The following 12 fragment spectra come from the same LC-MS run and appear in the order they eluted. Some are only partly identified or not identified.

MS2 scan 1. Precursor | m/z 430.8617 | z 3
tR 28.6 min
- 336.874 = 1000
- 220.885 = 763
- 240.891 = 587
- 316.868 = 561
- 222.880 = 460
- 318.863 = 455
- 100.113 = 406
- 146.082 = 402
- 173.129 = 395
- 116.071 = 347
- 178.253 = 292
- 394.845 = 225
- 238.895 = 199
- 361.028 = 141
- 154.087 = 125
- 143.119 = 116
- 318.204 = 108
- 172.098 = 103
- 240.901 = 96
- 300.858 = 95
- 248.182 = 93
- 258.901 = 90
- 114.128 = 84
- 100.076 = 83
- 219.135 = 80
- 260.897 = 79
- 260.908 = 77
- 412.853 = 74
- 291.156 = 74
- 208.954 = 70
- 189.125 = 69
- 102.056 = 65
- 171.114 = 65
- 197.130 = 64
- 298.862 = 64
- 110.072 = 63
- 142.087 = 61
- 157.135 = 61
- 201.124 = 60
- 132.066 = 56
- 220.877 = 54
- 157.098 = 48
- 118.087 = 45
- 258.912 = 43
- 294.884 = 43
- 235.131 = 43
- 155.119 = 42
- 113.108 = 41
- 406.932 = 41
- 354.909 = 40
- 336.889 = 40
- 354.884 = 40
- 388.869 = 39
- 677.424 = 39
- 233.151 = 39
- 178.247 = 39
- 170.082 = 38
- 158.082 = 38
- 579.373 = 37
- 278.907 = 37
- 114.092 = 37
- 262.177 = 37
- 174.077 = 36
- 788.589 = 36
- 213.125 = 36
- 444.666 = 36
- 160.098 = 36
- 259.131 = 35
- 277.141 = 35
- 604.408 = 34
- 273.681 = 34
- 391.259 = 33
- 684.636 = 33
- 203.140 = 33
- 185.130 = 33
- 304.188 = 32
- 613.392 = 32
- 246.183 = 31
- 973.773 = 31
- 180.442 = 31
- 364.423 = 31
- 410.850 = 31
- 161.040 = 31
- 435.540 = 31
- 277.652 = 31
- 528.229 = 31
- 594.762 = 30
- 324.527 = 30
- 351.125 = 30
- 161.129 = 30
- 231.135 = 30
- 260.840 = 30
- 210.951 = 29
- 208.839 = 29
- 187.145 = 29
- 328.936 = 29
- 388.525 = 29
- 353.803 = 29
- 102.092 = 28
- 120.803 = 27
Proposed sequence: no confident match

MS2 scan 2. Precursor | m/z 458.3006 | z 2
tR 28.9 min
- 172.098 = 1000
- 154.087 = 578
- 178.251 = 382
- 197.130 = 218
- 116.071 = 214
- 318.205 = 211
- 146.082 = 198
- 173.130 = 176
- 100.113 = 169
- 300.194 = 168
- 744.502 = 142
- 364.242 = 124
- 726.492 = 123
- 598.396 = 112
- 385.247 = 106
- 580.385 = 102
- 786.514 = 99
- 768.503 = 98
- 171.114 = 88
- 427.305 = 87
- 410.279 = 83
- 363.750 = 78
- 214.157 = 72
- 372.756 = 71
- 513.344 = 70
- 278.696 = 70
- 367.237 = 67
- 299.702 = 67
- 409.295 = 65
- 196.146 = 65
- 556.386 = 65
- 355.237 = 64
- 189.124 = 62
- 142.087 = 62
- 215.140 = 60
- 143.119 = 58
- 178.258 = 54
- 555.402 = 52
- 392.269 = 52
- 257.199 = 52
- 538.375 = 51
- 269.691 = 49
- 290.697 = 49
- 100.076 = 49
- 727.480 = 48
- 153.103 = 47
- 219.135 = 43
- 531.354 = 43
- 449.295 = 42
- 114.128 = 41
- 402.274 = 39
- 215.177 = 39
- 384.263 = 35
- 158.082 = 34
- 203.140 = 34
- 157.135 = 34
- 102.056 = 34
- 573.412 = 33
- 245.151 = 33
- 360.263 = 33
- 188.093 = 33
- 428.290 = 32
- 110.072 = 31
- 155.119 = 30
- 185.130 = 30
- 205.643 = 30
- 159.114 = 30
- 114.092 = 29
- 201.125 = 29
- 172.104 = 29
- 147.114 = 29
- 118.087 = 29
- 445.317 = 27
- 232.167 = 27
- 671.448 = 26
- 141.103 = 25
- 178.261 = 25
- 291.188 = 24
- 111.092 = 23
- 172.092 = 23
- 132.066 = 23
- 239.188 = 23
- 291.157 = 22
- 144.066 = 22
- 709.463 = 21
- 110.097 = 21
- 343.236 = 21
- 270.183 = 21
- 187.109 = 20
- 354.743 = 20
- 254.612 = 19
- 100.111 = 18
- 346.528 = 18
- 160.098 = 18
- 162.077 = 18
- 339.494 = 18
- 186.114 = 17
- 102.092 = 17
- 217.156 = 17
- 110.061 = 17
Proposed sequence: no reliable match

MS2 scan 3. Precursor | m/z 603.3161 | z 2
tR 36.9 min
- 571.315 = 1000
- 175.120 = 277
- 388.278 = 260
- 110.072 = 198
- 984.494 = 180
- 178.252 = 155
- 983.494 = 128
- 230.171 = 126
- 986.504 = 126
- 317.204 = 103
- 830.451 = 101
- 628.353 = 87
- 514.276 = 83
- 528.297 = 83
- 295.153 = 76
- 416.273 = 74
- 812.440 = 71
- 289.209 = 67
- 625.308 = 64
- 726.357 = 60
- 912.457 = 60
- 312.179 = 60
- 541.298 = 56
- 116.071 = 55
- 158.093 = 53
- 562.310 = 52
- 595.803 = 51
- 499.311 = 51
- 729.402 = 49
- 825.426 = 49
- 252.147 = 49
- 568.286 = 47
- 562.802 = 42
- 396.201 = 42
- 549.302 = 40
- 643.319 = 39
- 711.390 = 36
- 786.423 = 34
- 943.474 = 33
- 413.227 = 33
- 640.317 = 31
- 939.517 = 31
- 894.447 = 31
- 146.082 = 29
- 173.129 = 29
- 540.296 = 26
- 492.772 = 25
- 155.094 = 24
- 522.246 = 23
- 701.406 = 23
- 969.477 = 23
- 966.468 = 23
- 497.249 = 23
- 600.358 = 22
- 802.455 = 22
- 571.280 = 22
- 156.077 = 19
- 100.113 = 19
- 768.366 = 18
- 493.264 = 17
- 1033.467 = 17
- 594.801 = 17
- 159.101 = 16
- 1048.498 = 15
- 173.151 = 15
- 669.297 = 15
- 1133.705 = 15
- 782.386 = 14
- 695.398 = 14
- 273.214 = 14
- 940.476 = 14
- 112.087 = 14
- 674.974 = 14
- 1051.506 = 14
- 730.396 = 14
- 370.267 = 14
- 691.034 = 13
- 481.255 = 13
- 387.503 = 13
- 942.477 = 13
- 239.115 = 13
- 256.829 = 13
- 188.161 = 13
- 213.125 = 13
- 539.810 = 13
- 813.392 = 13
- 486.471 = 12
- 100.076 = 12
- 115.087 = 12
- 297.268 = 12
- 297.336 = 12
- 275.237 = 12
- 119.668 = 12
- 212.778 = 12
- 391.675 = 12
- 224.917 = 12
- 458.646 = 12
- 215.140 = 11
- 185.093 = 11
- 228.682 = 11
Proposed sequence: (+229.16)-SVM(+15.99)ETTHR [99%]
Peak identities:
110.072 → H immonium
112.087 → R-NH3 immonium
158.093 → y1-NH3
175.120 → y1
230.171 → whole tag
289.209 → a1
295.153 → y2-NH3
312.179 → y2
317.204 → b1
388.278 → a2
396.201 → y3-NH3
413.227 → y3
416.273 → b2
497.249 → y4-NH3
499.311 → b3-CH4SO
514.276 → y4
571.315 → prec-CH4SO++
594.801 → prec-NH3++
625.308 → y5-H2O
628.353 → b4-CH4SO
643.319 → y5
726.357 → y6-CH4SO
729.402 → b5-CH4SO
825.426 → y7-CH4SO
830.451 → b6-CH4SO
894.447 → b6

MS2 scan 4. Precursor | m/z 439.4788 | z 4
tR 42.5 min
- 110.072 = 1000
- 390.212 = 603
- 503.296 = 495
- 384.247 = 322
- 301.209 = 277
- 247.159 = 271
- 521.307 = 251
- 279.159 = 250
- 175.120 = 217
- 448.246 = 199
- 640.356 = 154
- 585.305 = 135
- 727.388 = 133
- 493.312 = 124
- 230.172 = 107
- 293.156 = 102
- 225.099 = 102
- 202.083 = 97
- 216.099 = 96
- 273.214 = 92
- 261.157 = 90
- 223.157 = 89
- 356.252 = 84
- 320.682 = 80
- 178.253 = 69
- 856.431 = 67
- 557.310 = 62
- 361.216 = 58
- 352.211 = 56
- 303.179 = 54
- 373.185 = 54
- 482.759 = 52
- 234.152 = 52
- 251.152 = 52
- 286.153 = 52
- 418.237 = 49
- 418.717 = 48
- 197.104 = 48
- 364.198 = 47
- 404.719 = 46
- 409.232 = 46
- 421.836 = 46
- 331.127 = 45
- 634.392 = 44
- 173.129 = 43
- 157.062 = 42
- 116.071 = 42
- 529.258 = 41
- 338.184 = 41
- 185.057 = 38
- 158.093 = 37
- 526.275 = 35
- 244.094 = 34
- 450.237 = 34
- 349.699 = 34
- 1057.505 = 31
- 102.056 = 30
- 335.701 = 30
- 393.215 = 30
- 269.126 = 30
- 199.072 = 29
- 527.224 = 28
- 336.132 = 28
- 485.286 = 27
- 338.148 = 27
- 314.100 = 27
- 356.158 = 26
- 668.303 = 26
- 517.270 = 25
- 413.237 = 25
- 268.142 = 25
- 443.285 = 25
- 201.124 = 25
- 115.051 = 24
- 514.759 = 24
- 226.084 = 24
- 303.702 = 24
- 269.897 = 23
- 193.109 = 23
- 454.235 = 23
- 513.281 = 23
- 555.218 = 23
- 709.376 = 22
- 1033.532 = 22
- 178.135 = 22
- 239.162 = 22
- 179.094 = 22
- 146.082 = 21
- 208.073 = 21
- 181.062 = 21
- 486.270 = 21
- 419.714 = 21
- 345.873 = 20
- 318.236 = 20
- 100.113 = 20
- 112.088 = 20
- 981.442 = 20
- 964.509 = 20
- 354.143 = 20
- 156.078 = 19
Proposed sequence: (+229.16)-AM(+15.99)HLSNESHISQR [99%]
Peak identities:
102.056 → E immonium
110.072 → H immonium
112.088 → R-NH3 immonium
158.093 → y1-NH3
173.129 → internal LS-CO
175.120 → y1
197.104 → internal SH-CO
201.124 → internal LS
202.083 → internal SN
216.099 → internal SQ
223.157 → internal HL-CO
225.099 → internal SH
226.084 → internal NE-H2O
230.172 → whole tag
244.094 → internal NE
251.152 → internal HL
273.214 → a1
293.156 → b3++
301.209 → b1
303.179 → y2
320.682 → y5++
331.127 → internal SNE
336.132 → internal ESH-H2O
338.184 → internal HLS
349.699 → b4++
354.143 → internal ESH
364.198 → y6++
373.185 → y3-NH3
384.247 → b2-CH4SO
390.212 → y3
393.215 → b5++
419.714 → y7-H2O++
448.246 → b2
450.237 → b6++
485.286 → y4-H2O
486.270 → y4-NH3
503.296 → y4
514.759 → b7++
521.307 → b3-CH4SO
529.258 → y9++
557.310 → a3
585.305 → b3
634.392 → b4-CH4SO
640.356 → y5
709.376 → y6-H2O
727.388 → y6
856.431 → y7
964.509 → b7-CH4SO
1057.505 → y9

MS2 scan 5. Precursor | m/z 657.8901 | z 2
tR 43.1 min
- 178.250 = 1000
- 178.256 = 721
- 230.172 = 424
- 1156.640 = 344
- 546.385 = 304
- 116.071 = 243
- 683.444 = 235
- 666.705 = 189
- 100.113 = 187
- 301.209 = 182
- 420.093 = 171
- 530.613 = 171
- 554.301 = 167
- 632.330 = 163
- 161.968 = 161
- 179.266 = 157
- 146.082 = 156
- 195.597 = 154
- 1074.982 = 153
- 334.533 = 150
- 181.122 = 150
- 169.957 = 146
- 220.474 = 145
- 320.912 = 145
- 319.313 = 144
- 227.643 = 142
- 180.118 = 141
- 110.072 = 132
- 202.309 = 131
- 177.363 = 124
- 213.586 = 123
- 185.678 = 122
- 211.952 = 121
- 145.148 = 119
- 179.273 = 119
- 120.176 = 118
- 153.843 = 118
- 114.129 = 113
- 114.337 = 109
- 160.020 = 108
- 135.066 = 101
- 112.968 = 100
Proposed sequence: no peptide assigned

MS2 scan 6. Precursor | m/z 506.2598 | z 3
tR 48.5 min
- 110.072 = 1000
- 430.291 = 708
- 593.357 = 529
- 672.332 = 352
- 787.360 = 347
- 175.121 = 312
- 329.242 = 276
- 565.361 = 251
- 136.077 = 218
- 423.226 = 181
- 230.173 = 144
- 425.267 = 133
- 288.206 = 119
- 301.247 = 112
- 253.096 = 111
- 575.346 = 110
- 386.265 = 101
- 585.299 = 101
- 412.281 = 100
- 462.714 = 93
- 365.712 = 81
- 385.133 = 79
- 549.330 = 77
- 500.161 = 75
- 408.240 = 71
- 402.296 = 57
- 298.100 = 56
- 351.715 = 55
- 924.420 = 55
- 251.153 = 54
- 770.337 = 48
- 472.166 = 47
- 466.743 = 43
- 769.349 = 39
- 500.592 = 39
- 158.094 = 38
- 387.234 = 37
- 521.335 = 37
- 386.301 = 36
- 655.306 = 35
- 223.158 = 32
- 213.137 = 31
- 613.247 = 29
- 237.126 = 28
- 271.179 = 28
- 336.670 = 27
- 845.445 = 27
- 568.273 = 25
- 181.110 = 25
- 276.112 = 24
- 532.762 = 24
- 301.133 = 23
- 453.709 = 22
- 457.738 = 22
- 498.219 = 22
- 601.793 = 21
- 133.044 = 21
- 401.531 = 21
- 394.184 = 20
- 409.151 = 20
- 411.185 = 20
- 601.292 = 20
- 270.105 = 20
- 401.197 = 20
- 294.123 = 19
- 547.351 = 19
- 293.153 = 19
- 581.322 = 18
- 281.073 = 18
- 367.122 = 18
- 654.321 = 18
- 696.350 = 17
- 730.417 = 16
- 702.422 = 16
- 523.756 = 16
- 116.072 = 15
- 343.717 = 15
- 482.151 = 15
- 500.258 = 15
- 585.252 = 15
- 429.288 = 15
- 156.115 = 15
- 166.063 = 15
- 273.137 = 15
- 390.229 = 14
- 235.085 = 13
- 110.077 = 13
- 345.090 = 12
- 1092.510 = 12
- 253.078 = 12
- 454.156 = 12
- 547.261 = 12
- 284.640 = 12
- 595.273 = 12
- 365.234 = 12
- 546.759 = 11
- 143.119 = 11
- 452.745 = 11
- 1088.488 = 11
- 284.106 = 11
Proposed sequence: (+229.16)-VTYHDSC(+57.02)HLR [99%]
Peak identities:
110.072 → H immonium
133.044 → C(cam) immonium
136.077 → Y immonium
158.094 → y1-NH3
175.121 → y1
213.137 → y3++
223.158 → internal HL-CO
230.173 → whole tag
251.153 → internal HL
253.096 → internal HD
270.105 → internal C(+57.02)H-CO
271.179 → y2-NH3
273.137 → internal YH-CO
284.640 → y4-NH3++
288.206 → y2
293.153 → y4++
298.100 → internal C(+57.02)H
301.133 → internal YH
301.247 → a1
329.242 → b1
336.670 → y5++
365.712 → b4++
367.122 → internal SC(+57.02)H-H2O
385.133 → internal SC(+57.02)H
394.184 → y6++
402.296 → a2
408.240 → y3-NH3
411.185 → internal C(+57.02)HL
412.281 → b2-H2O
423.226 → b5++
425.267 → y3
430.291 → b2
453.709 → y7-H2O++
457.738 → b6-H2O++
462.714 → y7++
466.743 → b6++
498.219 → internal SC(+57.02)HL
500.161 → internal HDSC(+57.02)
500.258 → prec-H2O+++
546.759 → b7++
547.261 → b7++ isotope
565.361 → a3
568.273 → y4-NH3
575.346 → b3-H2O
585.299 → y4
593.357 → b3
654.321 → y5-H2O
655.306 → y5-NH3
672.332 → y5
702.422 → a4
730.417 → b4
769.349 → y6-H2O
770.337 → y6-NH3
787.360 → y6
845.445 → b5
924.420 → y7
1092.510 → b7

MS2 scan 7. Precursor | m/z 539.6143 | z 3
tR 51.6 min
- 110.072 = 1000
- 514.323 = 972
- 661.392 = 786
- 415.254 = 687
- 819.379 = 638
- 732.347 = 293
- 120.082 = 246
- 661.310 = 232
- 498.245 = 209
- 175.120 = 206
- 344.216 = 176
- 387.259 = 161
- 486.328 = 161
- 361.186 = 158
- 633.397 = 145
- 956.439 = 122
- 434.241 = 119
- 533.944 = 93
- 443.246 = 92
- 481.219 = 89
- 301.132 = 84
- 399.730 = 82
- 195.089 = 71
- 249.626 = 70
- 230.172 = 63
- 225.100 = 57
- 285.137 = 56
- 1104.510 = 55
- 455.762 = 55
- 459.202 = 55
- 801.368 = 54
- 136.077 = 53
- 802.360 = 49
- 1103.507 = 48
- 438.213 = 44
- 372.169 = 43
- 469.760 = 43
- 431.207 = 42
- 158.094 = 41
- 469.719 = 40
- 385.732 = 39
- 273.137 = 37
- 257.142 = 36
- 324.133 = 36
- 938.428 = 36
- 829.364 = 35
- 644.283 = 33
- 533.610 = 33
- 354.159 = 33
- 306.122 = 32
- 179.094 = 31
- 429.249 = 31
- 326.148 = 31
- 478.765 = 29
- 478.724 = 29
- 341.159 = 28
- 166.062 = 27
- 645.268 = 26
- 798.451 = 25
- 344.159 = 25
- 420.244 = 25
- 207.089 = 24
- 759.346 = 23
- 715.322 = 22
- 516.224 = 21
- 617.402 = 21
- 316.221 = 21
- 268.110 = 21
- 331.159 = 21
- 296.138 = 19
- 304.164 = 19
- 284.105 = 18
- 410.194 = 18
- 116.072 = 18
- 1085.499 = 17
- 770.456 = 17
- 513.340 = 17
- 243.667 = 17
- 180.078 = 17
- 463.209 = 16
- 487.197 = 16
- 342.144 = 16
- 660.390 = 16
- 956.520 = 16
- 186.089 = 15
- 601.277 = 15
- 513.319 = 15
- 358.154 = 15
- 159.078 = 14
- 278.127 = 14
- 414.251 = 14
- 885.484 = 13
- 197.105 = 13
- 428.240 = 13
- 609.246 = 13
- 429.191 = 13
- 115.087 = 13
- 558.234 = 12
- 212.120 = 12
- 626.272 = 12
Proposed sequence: (+229.16)-NAVFHSAYHGER [99%]
Peak identities:
110.072 → H immonium
120.082 → F immonium
136.077 → Y immonium
158.094 → y1-NH3
159.078 → internal SA
175.120 → y1
195.089 → internal HG
197.105 → internal HS-CO
207.089 → internal HS-H2O
225.100 → internal HS
230.172 → whole tag
249.626 → y4++
257.142 → internal FH-CO
273.137 → internal YH-CO
278.127 → internal HSA-H2O
285.137 → internal FH
296.138 → internal HSA
301.132 → internal YH
304.164 → y2
306.122 → internal HGE-H2O
316.221 → a1
324.133 → internal HGE
331.159 → y5++
344.159 → y3-NH3
344.216 → b1
354.159 → internal FHS-H2O
358.154 → internal YHG
361.186 → y3
372.169 → internal FHS
387.259 → a2
399.730 → b5++
410.194 → y7++
415.254 → b2
429.191 → internal AYHG
434.241 → b6-H2O++
443.246 → b6++
459.202 → internal HSAY
469.719 → y8-H2O++
469.760 → b7-H2O++
478.724 → y8++
478.765 → b7++
481.219 → y4-NH3
486.328 → a3
487.197 → internal YHGE
498.245 → y4
514.323 → b3
533.610 → prec-H2O+++
633.397 → a4
644.283 → y5-NH3
661.310 → y5
661.392 → b4
715.322 → y6-NH3
732.347 → y6
770.456 → a5
798.451 → b5
801.368 → y7-H2O
802.360 → y7-NH3
819.379 → y7
885.484 → b6
938.428 → y8-H2O
956.439 → y8
956.520 → b7
1085.499 → y9-H2O
1103.507 → y9
1104.510 → y9 isotope

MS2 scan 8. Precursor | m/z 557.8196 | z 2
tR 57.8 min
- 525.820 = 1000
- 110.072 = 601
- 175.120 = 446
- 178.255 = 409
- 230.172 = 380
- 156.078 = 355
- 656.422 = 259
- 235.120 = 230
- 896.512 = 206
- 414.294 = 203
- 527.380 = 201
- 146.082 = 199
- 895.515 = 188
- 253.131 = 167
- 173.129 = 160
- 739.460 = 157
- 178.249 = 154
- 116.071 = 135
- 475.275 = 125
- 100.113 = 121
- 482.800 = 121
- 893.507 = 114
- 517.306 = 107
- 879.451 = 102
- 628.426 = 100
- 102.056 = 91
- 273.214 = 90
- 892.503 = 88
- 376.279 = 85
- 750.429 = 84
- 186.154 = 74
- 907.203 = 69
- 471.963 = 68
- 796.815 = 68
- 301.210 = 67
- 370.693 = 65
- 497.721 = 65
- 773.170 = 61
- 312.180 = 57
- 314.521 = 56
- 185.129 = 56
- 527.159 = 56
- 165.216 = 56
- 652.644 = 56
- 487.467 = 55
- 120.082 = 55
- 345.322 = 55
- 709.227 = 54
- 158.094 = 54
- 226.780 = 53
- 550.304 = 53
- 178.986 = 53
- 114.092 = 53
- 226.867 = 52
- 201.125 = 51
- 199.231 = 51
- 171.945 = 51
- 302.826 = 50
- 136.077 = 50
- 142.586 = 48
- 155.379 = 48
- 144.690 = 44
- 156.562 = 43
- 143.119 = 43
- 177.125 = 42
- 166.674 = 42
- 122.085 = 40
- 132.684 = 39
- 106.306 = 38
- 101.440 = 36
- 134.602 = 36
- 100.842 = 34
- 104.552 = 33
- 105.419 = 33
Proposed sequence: (+229.16)-ALLEM(+15.99)HR [75%]
Peak identities:
102.056 → E immonium
110.072 → H immonium
158.094 → y1-NH3
175.120 → y1
230.172 → whole tag
273.214 → a1
301.210 → b1
312.180 → y2
414.294 → b2
525.820 → prec-CH4SO++
527.380 → b3
628.426 → a4
656.422 → b4
739.460 → b5-CH4SO
750.429 → y6-CH4SO

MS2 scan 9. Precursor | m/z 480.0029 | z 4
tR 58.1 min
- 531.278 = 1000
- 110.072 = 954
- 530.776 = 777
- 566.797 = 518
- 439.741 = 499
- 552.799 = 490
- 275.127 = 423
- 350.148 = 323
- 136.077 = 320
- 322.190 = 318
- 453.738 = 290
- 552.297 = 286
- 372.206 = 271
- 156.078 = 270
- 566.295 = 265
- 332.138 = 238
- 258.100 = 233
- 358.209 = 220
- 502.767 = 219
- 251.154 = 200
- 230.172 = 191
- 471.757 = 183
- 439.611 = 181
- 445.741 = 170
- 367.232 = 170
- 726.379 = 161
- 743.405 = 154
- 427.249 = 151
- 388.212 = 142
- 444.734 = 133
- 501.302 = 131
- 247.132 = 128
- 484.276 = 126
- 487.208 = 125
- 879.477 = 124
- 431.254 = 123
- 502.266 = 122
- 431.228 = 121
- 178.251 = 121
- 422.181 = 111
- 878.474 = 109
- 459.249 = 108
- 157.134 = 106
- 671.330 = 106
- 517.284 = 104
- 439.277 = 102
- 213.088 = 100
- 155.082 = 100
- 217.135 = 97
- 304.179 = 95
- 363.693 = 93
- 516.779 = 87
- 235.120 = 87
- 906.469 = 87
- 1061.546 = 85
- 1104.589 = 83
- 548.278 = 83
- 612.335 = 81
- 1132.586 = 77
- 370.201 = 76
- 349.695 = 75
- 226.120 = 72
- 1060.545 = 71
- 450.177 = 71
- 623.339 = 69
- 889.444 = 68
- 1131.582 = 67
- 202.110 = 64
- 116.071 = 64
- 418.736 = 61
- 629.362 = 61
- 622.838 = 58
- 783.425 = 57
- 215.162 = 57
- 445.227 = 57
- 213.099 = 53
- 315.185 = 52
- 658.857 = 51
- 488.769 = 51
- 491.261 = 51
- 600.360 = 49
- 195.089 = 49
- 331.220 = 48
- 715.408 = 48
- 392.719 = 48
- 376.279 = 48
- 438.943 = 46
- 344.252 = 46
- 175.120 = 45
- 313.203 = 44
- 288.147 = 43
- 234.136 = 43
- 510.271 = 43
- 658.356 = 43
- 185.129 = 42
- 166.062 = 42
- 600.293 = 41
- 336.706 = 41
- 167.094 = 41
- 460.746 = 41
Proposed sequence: unknown

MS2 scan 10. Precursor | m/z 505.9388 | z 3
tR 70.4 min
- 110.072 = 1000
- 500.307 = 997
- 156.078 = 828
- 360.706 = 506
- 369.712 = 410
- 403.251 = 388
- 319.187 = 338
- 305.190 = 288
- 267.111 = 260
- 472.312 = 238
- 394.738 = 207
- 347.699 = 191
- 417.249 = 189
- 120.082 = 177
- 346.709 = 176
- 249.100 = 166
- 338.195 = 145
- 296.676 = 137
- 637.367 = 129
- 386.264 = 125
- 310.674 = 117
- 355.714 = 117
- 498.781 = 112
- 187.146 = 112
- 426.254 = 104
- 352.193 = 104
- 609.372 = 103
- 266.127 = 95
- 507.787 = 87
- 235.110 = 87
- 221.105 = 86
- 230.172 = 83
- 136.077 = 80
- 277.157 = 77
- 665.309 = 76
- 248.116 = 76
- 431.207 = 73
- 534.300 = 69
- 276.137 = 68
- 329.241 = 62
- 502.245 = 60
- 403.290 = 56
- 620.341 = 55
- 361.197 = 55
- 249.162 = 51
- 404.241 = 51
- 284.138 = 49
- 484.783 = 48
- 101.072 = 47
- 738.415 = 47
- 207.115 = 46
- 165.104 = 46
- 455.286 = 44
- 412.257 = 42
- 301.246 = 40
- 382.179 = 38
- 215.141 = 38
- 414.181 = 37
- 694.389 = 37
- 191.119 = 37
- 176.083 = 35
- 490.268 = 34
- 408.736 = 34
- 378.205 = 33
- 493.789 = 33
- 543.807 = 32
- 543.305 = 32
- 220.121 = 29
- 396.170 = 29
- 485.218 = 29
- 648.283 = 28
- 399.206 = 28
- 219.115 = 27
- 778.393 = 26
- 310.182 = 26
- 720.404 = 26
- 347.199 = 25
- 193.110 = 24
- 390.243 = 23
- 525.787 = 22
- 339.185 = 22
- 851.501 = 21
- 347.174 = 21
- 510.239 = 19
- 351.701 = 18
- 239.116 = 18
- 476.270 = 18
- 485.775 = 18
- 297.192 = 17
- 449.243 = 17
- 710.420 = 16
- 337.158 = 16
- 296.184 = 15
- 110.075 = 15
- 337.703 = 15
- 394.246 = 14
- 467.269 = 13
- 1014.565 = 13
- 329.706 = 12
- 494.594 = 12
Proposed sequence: unknown

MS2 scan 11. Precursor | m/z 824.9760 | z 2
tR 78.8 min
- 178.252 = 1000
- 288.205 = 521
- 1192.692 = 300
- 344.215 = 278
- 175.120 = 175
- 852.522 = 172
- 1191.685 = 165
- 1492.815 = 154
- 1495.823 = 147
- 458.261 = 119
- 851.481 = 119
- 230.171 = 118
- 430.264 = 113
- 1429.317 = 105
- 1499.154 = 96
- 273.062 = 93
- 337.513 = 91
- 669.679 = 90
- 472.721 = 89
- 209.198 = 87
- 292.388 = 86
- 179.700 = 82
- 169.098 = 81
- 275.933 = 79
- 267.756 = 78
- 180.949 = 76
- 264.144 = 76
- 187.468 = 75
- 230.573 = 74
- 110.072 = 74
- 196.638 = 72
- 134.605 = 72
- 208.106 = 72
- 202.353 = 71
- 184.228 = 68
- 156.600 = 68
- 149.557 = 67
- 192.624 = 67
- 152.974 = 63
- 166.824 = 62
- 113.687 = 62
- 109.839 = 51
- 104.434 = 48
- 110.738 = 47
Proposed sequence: (+229.16)-NNPAILISGHDLR [90%]
Peak identities:
110.072 → H immonium
175.120 → y1
230.171 → whole tag
288.205 → y2
344.215 → b1
430.264 → a2
458.261 → b2
852.522 → b6
1191.685 → y11

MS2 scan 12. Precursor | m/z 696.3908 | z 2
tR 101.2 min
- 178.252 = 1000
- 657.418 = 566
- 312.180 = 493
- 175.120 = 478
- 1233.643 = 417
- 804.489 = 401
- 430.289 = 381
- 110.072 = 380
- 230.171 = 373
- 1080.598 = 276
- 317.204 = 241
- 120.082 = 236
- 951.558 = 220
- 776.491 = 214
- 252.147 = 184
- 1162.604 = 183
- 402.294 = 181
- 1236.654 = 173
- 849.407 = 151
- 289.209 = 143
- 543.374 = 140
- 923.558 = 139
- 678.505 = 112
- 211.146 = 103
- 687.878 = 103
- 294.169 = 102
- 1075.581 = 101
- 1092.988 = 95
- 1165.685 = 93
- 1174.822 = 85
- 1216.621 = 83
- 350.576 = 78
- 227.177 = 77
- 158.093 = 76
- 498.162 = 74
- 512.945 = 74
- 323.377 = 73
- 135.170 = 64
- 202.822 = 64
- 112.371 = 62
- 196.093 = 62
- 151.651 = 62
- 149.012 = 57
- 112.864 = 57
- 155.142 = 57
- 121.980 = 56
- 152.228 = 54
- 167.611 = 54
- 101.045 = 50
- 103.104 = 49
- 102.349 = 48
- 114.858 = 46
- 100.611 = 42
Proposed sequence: (+229.16)-SLLNFFEHR [99%]
Peak identities:
110.072 → H immonium
120.082 → F immonium
158.093 → y1-NH3
175.120 → y1
227.177 → internal LL
230.171 → whole tag
289.209 → a1
294.169 → y2-H2O
312.180 → y2
317.204 → b1
402.294 → a2
430.289 → b2
543.374 → b3
657.418 → b4
687.878 → prec-NH3++
776.491 → a5
804.489 → b5
849.407 → y6
923.558 → a6
951.558 → b6
1075.581 → y8
1080.598 → b7

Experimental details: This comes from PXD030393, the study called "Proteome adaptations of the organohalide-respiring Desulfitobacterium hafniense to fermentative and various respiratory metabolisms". The sample originates from Desulfitobacterium hafniense DCB-2. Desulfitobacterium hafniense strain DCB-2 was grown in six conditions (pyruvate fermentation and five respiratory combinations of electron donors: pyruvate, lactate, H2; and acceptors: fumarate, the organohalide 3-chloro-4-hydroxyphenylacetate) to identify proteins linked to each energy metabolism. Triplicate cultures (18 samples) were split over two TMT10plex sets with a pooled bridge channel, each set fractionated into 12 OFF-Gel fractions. Recorded for this sample: strain: DCB-2; material: cells; extract: OFF-Gel peptide fraction; fraction: 10. The enzyme used for digestion was trypsin. Fragmentation was carried out by HCD, with Orbitrap Fusion Lumos as the instrument.